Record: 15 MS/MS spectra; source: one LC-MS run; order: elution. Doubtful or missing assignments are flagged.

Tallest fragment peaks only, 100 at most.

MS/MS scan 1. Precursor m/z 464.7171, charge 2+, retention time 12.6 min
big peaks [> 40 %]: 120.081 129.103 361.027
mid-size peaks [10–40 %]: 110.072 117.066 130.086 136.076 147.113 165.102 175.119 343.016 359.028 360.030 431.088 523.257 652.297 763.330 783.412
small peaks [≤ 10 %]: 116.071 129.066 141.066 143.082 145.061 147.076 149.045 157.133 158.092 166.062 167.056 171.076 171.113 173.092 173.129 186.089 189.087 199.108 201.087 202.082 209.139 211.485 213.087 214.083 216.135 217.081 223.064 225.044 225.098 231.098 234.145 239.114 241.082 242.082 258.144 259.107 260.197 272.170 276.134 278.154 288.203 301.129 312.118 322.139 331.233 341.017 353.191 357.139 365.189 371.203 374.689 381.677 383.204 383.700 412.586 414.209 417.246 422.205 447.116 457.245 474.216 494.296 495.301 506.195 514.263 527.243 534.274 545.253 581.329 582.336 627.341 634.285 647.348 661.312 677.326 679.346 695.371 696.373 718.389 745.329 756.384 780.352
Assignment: FQETGSMK via the M+1 peak
Confidence in the match: confident
Backbone bonds with an ion: 7 of 7; From protein: Very large A-kinase anchor protein (CRYBG3, Q68DQ2); Stretches of unproven order: none
Annotated peaks: 120.081 Imm-F | 129.103 y1-H2O | 130.086 y1-NH3 | 147.113 y1 | 259.107 b2-NH3 | 276.134 b2 | 278.154 y2 | 365.189 y3 | 381.677 y7-H2O++ | 422.205 y4 | 523.257 y5 | 634.285 y6-H2O | 652.297 y6 | 763.330 y7-NH3 | 780.352 y7

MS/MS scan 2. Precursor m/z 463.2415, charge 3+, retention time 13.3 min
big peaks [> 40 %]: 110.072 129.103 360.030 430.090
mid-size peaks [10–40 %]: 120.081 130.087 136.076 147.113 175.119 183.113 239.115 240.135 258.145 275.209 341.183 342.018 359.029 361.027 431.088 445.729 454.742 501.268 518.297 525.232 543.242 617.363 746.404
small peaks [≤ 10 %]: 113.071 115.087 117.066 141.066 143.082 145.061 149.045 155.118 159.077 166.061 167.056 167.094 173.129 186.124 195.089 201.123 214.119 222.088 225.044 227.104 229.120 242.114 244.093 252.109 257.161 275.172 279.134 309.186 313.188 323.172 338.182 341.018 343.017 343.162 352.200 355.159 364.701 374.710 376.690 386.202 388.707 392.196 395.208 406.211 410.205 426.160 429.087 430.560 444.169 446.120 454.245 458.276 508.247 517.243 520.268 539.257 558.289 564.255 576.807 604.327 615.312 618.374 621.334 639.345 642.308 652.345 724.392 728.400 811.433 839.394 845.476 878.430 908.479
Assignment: [Delta:H(2)C(2)]-VGGTSDVEVNEKK
Confidence in the match: probable
Error: +2.6 ppm; Backbone bonds with an ion: 9 of 12; From protein: 60 kDa heat shock protein, mitochondrial (HSPD1, P10809); Stretches of unproven order: V1-G2, S5-D6, N10-E11
Annotated peaks: 129.103 y1-H2O | 130.087 y1-NH3 | 147.113 y1 | 155.118 a2 | 183.113 b2 | 240.135 b3 | 275.209 y2 | 309.186 y5++ | 313.188 a4 | 323.172 b4-H2O | 341.183 b4 | 343.162 internal EVN | 364.701 y6-H2O++ | 410.205 b5-H2O | 501.268 y4-NH3 | 518.297 y4 | 525.232 b6-H2O | 543.242 b6 | 617.363 y5 | 642.308 b7 | 728.400 y6-H2O | 746.404 y6 | 845.476 y7

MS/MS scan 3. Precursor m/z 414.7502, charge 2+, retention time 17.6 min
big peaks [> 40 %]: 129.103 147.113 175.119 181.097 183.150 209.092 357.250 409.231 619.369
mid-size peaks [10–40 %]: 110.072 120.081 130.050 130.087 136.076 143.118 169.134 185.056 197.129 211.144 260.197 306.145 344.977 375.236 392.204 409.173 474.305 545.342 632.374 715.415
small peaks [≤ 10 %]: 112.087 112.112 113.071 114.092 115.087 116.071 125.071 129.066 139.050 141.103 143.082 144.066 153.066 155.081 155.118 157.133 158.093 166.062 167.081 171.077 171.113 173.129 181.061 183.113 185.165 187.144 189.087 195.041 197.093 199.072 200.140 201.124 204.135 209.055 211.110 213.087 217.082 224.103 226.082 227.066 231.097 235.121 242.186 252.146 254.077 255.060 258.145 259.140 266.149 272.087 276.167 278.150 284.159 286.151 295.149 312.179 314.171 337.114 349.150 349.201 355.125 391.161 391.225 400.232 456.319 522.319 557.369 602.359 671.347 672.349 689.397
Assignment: [Delta:H(2)C(2)]-LGSAVVTR
Confidence in the match: probable
Error: -0.8 ppm; Backbone bonds with an ion: 7 of 7; From protein: Delta-1-pyrroline-5-carboxylate synthase (ALDH18A1, P54886); Stretches of unproven order: none
Annotated peaks: 112.087 Imm-R-NH3 | 112.112 a1 | 158.093 y1-NH3 | 169.134 a2 | 175.119 y1 | 197.129 b2 | 259.140 y2-NH3 | 266.149 b3-H2O | 276.167 y2 | 284.159 b3 | 375.236 y3 | 474.305 y4 | 545.342 y5 | 632.374 y6 | 689.397 y7

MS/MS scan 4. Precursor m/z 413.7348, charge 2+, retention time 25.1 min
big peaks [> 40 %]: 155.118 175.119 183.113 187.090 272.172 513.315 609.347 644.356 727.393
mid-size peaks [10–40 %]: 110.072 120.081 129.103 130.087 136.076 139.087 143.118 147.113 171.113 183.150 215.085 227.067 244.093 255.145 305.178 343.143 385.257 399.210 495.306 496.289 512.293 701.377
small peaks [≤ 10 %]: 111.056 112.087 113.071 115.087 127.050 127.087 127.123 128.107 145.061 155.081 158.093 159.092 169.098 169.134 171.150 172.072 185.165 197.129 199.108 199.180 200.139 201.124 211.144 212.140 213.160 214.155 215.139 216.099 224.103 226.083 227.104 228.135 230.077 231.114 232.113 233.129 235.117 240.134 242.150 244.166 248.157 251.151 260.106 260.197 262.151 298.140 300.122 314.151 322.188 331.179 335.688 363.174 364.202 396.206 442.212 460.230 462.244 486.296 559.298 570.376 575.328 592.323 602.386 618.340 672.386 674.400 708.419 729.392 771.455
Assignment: [Delta:H(2)C(2)]-VGMQIPR
Confidence in the match: probable
Error: +2.4 ppm; Backbone bonds with an ion: 6 of 6; From protein: NADH-ubiquinone oxidoreductase 75 kDa subunit, mitochondrial (NDUFS1, P28331); Stretches of unproven order: none
Annotated peaks: 112.087 Imm-R-NH3 | 155.118 a2 | 158.093 y1-NH3 | 175.119 y1 | 183.113 b2 | 255.145 y2-NH3 | 272.172 y2 | 314.151 b3 | 385.257 y3 | 442.212 b4 | 495.306 y4-H2O | 496.289 y4-NH3 | 513.315 y4 | 644.356 y5 | 701.377 y6

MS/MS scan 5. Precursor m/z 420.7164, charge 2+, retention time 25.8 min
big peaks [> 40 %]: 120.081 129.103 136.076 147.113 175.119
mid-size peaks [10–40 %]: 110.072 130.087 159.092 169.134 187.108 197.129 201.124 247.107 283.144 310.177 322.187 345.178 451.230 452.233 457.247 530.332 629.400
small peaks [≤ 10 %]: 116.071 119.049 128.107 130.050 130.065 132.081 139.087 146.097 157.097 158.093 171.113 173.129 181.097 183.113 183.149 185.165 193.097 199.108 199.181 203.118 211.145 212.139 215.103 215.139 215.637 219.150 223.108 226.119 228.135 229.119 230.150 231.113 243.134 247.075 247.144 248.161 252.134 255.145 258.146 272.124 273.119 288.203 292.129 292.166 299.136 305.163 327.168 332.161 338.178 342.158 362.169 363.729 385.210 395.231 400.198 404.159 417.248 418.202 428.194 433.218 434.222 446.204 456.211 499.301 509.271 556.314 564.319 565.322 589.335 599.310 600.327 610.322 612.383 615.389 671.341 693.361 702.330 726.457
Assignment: [Delta:H(2)C(2)]-FGTNFTK
Confidence in the match: likely
Annotated peaks: 120.081 Imm-F | 129.103 y1-H2O | 130.087 y1-NH3 | 146.097 a1 | 147.113 y1 | 203.118 a2 | 230.150 y2-H2O | 231.113 b2 | 248.161 y2 | 273.119 internal GTN | 332.161 b3 | 395.231 y3 | 428.194 b4-H2O | 446.204 b4 | 509.271 y4 | 610.322 y5

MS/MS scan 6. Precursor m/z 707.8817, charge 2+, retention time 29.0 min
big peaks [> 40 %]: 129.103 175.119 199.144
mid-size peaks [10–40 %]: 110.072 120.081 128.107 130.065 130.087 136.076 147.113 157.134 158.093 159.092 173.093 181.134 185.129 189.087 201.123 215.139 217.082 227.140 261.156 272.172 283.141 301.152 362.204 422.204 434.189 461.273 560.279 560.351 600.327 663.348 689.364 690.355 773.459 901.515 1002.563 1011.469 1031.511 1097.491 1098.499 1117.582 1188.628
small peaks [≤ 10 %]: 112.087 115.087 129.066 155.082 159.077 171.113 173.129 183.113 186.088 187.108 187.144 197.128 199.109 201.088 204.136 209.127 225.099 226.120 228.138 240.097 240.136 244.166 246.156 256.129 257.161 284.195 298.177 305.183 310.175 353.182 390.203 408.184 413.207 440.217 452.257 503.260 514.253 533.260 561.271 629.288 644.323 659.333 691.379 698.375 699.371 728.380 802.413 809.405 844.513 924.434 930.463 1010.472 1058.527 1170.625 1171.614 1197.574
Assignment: [Acetyl]-AIADTGANVVVTGGK
Confidence in the match: likely
Annotated peaks: 129.103 y1-H2O | 130.087 y1-NH3 | 147.113 y1 | 187.108 y2-NH3 | 199.144 a2 | 204.136 y2 | 209.127 b2-H2O | 227.140 b2 | 261.156 y3 | 298.177 b3 | 362.204 y4 | 413.207 b4 | 461.273 y5 | 514.253 b5 | 699.371 precursor-NH3++ | 773.459 y8 | 901.515 y10 | 1002.563 y11 | 1117.582 y12 | 1170.625 y13-H2O | 1188.628 y13

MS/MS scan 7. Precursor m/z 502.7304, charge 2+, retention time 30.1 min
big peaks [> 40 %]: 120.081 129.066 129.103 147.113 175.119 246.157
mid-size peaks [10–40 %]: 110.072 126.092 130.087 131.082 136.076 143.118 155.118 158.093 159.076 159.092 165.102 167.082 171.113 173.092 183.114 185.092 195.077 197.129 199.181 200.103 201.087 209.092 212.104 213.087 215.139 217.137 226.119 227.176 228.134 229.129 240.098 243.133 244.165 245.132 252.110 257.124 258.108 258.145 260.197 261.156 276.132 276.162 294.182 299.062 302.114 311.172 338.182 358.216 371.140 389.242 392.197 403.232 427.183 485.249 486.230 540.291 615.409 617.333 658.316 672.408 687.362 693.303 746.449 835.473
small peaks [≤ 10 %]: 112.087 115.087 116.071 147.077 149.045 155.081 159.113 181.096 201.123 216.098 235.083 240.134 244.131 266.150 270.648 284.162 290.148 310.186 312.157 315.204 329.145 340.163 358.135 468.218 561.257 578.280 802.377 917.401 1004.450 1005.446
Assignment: [Delta:H(2)C(2)]-EGVDWMNK
Confidence in the match: probable
Error: +2.9 ppm; Backbone bonds with an ion: 6 of 7; From protein: NADH dehydrogenase [ubiquinone] flavoprotein 1, mitochondrial (NDUFV1, P49821); Stretches of unproven order: E1-G2
Annotated peaks: 129.103 y1-H2O | 130.087 y1-NH3 | 147.113 y1 | 159.092 Imm-W | 185.092 a2 | 195.077 b2-H2O | 213.087 b2 | 244.131 y2-NH3 | 261.156 y2 | 284.162 a3 | 312.157 b3 | 392.197 y3 | 427.183 b4 | 578.280 y4 | 693.303 y5 | 1004.450 precursor | 1005.446 precursor isotope

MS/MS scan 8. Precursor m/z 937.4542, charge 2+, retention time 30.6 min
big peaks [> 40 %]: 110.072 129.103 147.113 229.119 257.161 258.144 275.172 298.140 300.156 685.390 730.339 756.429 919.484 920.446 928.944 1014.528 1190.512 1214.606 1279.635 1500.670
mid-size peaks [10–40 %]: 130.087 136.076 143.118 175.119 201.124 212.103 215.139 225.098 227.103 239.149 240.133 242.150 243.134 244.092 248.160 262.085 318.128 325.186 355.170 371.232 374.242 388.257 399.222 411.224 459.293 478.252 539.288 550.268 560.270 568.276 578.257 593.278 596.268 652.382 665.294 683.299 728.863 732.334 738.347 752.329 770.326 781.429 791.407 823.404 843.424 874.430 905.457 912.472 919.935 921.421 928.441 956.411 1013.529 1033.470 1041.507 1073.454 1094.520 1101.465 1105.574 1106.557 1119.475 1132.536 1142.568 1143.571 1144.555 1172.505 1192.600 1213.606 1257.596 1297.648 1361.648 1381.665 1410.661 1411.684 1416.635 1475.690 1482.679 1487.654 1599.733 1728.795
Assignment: [Delta:H(2)C(2)]-RGDALIEMESEQDVQK
Confidence in the match: unlikely
Annotated peaks: 129.103 y1-H2O | 130.087 y1-NH3 | 147.113 y1 | 257.161 y2-H2O | 258.144 y2-NH3 | 275.172 y2 | 355.170 b3 | 374.242 y3 | 539.288 b5 | 652.382 b6 | 781.429 b7 | 912.472 b8 | 928.441 precursor-H2O++ | 928.944 precursor-NH3++ | 1041.507 b9 | 1257.596 b11 | 1482.679 b13-H2O | 1500.670 b13 | 1599.733 b14
Likely also present: VEAVNM[Oxidation]AEGIIHDTETK, charge 2, m/z 936.95; its peaks: 229.119 b2 | 248.160 y2 | 300.156 b3 | 399.222 b4 | 478.252 y4 | 593.278 y5 | 730.339 y6 | 843.424 y7 | 1013.529 y9 | 1142.568 y10 | 1143.571 b11 | 1213.606 y11

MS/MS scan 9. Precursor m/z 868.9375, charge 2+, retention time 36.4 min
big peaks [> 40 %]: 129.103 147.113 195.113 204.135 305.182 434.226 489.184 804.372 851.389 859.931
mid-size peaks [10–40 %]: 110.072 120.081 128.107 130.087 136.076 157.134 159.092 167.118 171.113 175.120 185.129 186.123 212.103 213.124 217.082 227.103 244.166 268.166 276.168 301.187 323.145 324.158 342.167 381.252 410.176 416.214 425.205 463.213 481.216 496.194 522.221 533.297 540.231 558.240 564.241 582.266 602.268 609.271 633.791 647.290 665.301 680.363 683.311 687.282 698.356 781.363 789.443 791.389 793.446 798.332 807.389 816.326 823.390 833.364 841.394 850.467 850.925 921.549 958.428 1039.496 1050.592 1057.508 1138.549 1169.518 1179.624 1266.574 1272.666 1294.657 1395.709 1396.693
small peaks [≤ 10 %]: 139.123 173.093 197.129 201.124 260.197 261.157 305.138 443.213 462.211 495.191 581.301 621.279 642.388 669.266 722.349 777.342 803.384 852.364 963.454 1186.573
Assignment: [Acetyl]-LGETDEEKLFVETGK
Confidence in the match: probable
Error: +5.1 ppm; Backbone bonds with an ion: 14 of 14; From protein: Small ribosomal subunit protein mS23 (MRPS23, Q9Y3D9); Stretches of unproven order: none
Annotated peaks: 120.081 Imm-F | 128.107 a1 | 129.103 y1-H2O | 130.087 y1-NH3 | 147.113 y1 | 185.129 a2 | 186.123 y2-H2O | 195.113 b2-H2O | 204.135 y2 | 213.124 b2 | 217.082 internal TD | 305.182 y3 | 324.158 b3-H2O | 342.167 b3 | 416.214 y4-H2O | 425.205 b4-H2O | 434.226 y4 | 443.213 b4 | 533.297 y5 | 540.231 b5-H2O | 558.240 b5 | 680.363 y6 | 687.282 b6 | 698.356 y12++ | 791.389 y14++ | 793.446 y7 | 816.326 b7 | 859.931 precursor-H2O++ | 921.549 y8 | 1039.496 b9-H2O | 1050.592 y9 | 1057.508 b9 | 1179.624 y10 | 1186.573 b10-H2O | 1294.657 y11 | 1395.709 y12

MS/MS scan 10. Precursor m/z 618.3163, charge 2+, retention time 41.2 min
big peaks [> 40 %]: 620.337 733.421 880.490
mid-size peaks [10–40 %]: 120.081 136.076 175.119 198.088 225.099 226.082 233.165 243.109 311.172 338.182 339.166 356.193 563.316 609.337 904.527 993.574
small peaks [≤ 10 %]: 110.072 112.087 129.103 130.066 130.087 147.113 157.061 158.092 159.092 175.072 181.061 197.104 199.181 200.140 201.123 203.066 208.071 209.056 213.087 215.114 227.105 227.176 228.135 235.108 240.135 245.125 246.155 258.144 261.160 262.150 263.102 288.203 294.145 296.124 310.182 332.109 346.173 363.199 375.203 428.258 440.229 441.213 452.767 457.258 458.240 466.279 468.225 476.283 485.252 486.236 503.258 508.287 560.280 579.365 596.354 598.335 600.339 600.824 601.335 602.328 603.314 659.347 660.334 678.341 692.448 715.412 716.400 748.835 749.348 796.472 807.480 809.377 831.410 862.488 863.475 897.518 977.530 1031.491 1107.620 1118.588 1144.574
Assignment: SDEPDILYKR
Confidence in the match: probable
Error: -1.1 ppm; Backbone bonds with an ion: 7 of 9; From protein: Small ribosomal subunit protein uS10m (MRPS10, P82664); Stretches of unproven order: S1-D2, Y8-K9
Annotated peaks: 112.087 Imm-R-NH3 | 136.076 Imm-Y | 158.092 y1-NH3 | 175.072 a2 | 175.119 y1 | 203.066 b2 | 332.109 b3 | 452.767 y7++ | 466.279 y3 | 508.287 y8-H2O++ | 579.365 y4 | 692.448 y5 | 807.480 y6 | 904.527 y7

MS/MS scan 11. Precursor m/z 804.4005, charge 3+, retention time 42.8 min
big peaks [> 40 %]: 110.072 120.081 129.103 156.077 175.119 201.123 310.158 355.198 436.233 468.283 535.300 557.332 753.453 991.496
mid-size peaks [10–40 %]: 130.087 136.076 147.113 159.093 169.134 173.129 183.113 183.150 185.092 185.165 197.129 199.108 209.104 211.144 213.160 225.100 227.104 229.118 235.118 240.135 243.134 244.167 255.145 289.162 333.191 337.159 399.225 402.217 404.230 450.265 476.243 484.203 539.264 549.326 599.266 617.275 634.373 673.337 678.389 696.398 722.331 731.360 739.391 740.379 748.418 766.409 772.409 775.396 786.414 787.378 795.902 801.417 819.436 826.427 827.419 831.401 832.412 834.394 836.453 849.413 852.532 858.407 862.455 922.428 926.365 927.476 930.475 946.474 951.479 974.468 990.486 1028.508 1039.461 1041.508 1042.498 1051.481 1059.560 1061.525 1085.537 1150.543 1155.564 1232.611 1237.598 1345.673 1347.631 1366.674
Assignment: EVPEKLPEAADFGTTSSLHFVH
Confidence in the match: confident
Error: -0.3 ppm; Backbone bonds with an ion: 13 of 21; From protein: G-rich sequence factor 1 (GRSF1, Q12849); Stretches of unproven order: E1-V2, P3-L6, P7-A10, S17-L18
Annotated peaks: 110.072 Imm-H | 120.081 Imm-F | 156.077 y1 | 201.123 a2 | 229.118 b2 | 255.145 y2 | 355.198 internal PEK | 402.217 y3 | 468.283 internal PEKL | 484.203 internal PEAAD | 539.264 y4 | 678.389 b6-H2O | 696.398 b6 | 739.391 y6 | 826.427 y7 | 849.413 y16-H2O++ | 858.407 y16++ | 927.476 y8 | 1028.508 y9 | 1085.537 y10 | 1232.611 y11 | 1347.631 y12 | 1366.674 b13-NH3

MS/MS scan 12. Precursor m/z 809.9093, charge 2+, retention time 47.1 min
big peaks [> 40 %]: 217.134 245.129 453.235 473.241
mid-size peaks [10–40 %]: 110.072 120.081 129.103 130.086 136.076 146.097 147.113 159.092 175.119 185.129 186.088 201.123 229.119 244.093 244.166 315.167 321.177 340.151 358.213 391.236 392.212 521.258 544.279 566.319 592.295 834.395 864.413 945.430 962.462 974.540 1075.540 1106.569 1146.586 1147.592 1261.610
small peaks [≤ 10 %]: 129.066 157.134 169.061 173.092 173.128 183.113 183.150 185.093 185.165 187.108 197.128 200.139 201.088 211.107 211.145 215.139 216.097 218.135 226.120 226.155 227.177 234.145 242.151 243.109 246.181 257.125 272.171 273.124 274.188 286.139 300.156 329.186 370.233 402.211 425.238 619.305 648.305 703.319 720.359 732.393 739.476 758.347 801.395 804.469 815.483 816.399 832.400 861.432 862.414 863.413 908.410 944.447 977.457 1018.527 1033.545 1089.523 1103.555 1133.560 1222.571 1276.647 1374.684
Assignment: [Delta:H(2)C(2)]-AFLDALQNQAEASSK
Confidence in the match: probable
Error: +2.6 ppm; Backbone bonds with an ion: 13 of 14; From protein: Heat shock protein 75 kDa, mitochondrial (TRAP1, Q12931); Stretches of unproven order: A1-F2
Annotated peaks: 120.081 Imm-F | 129.103 y1-H2O | 130.086 y1-NH3 | 147.113 y1 | 157.134 internal AL-CO | 173.092 internal AE-CO | 185.129 internal AL | 201.088 internal AE | 201.123 internal LD-CO | 217.134 a2 | 218.135 a2 isotope | 229.119 internal LD | 234.145 y2 | 242.151 internal LQ | 243.109 internal QN | 245.129 b2 | 300.156 internal LDA | 321.177 y3 | 358.213 b3 | 392.212 y4 | 473.241 b4 | 521.258 y5 | 544.279 b5 | 592.295 y6 | 703.319 y7-NH3 | 720.359 y7 | 801.395 precursor-NH3++ | 834.395 y8 | 944.447 y9-H2O | 945.430 y9-NH3 | 962.462 y9 | 1075.540 y10 | 1146.586 y11 | 1147.592 y11 isotope | 1261.610 y12 | 1374.684 y13

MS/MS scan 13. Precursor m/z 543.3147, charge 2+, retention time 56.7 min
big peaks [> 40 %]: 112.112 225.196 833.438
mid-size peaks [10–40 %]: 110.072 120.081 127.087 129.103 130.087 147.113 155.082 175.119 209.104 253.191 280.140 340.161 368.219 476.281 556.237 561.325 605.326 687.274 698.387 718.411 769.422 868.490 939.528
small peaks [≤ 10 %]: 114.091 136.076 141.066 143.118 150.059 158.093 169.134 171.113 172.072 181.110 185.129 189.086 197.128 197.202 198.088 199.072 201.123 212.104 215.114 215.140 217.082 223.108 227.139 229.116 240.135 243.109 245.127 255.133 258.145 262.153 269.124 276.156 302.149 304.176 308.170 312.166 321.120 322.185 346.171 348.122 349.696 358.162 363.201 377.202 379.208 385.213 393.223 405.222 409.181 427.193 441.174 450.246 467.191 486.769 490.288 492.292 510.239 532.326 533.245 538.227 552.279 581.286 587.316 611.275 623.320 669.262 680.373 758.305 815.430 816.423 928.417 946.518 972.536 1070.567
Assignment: [Delta:H(2)C(2)]-LLDLELTSR
Confidence in the match: possible
Annotated peaks: 112.112 a1 | 158.093 y1-NH3 | 175.119 y1 | 189.086 internal TS | 197.128 internal LT-H2O | 201.123 internal LD-CO | 215.140 internal LT | 225.196 a2 | 229.116 internal LD | 245.127 y2-NH3 | 253.191 b2 | 262.153 y2 | 346.171 y3-NH3 | 358.162 internal DLE | 363.201 y3 | 368.219 b3 | 476.281 y4 | 587.316 y5-H2O | 605.326 y5 | 718.411 y6 | 815.430 y7-H2O | 833.438 y7 | 946.518 y8

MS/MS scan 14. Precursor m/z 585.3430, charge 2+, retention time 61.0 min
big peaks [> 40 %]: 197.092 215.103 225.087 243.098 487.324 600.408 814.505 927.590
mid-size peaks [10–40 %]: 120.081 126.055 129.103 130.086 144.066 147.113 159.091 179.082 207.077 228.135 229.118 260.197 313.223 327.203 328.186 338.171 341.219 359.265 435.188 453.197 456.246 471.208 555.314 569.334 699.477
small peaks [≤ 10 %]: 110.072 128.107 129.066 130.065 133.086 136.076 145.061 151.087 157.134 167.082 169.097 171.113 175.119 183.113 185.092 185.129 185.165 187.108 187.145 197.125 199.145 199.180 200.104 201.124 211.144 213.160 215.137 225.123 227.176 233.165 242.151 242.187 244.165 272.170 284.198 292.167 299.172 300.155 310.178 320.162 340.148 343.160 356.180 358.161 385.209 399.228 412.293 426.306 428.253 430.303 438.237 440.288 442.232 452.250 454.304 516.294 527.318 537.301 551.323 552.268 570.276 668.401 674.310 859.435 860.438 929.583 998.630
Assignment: [Acetyl]-EALDVLGAVLK
Confidence in the match: likely
Annotated peaks: 129.066 internal GA | 129.103 y1-H2O | 130.086 y1-NH3 | 144.066 a1 | 147.113 y1 | 157.134 internal AL-CO | 171.113 internal LG | 185.129 internal AL | 185.165 internal VL-CO | 201.124 internal LD-CO | 213.160 internal VL | 215.103 a2 | 225.087 b2-H2O | 228.135 internal GAV | 229.118 internal LD | 242.151 internal LGA | 242.187 y2-H2O | 243.098 b2 | 244.165 y5++ | 260.197 y2 | 284.198 internal AVL | 300.155 internal ALD | 328.186 a3 | 338.171 b3-H2O | 341.219 internal VLGA | 356.180 b3 | 359.265 y3 | 385.209 internal DVLG | 412.293 y4-H2O | 430.303 y4 | 453.197 b4-H2O | 471.208 b4 | 487.324 y5 | 552.268 b5-H2O | 570.276 b5 | 600.408 y6 | 699.477 y7 | 814.505 y8 | 927.590 y9 | 998.630 y10

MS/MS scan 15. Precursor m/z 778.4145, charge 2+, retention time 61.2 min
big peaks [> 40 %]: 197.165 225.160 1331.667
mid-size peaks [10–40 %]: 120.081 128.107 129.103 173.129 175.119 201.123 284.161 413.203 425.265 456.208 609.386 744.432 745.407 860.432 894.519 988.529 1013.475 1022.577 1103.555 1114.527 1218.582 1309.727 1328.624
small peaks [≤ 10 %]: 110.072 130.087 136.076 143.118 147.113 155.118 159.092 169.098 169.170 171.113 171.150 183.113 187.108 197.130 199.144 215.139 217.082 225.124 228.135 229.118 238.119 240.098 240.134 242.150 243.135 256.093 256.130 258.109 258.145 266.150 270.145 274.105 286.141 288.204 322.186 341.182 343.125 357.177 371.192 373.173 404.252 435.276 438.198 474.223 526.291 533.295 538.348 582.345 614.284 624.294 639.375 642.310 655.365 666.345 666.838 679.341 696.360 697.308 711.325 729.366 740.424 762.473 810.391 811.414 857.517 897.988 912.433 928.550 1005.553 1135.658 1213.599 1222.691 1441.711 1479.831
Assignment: [Delta:H(2)C(2)]-VVLDDKDYFLFR
Confidence in the match: likely
Annotated peaks: 120.081 Imm-F | 136.076 Imm-Y | 175.119 y1 | 197.165 a2 | 225.160 b2 | 322.186 y2 | 435.276 y3 | 582.345 y4 | 745.407 y5 | 860.432 y6 | 988.529 y7 | 1103.555 y8 | 1218.582 y9 | 1331.667 y10

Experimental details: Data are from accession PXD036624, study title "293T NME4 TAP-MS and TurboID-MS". Origin (species): Homo sapiens. Sample conditions: strain: HEK293T; material: cells; treatment: bait: NME4. Proteolytic enzyme: trypsin. Instrument used: Q Exactive HF. Fragmentation used: HCD.